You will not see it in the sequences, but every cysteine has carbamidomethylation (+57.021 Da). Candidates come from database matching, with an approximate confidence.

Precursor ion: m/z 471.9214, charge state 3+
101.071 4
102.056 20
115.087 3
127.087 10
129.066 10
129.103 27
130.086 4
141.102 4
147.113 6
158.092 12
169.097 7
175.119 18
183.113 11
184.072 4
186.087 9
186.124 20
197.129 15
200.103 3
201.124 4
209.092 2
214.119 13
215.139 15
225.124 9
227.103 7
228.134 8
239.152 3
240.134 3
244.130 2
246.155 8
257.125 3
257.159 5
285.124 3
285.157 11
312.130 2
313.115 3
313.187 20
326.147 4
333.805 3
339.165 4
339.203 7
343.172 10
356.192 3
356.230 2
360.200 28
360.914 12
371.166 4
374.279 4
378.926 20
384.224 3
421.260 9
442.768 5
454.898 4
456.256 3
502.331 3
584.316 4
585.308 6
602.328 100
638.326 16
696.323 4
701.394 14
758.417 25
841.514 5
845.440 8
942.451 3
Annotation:
* 101.071 = int GA-CO
* 102.056 = E immonium
* 129.066 = int GA
* 129.103 = a2
* 158.092 = y1-NH3
* 175.119 = y1
* 186.087 = int AN
* 200.103 = int GAA
* 214.119 = int GVG
* 228.134 = int LN
* 244.130 = int SGV
* 246.155 = y2
* 257.125 = int AAN
* 285.157 = int GVGA
* 313.187 = b4
* 343.172 = y3-NH3
* 356.230 = a5
* 360.200 = y3
* 384.224 = b5
* 456.256 = y4-NH3
* 584.316 = y5-H2O
* 602.328 = y5
* 638.326 = b8-H2O
* 696.323 = b9-NH3
* 701.394 = y6
* 758.417 = y7
* 845.440 = y8
Proposed peptides:
- VGVGAANSGVELNAR, probability 98%
PTMs: none
Elemental formula: C58H100N20O21
Monoisotopic mass: 1412.7372 Da
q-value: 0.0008
Neutral mass: 1412.742 Da
Residues the ladder does not order: V1-G4, A6-N7, E11-L12

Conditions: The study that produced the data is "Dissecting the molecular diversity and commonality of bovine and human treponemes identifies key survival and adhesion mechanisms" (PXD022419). Recorded for this sample: material: cell pellet. The digestion used trypsin. The measurements were made on Q Exactive.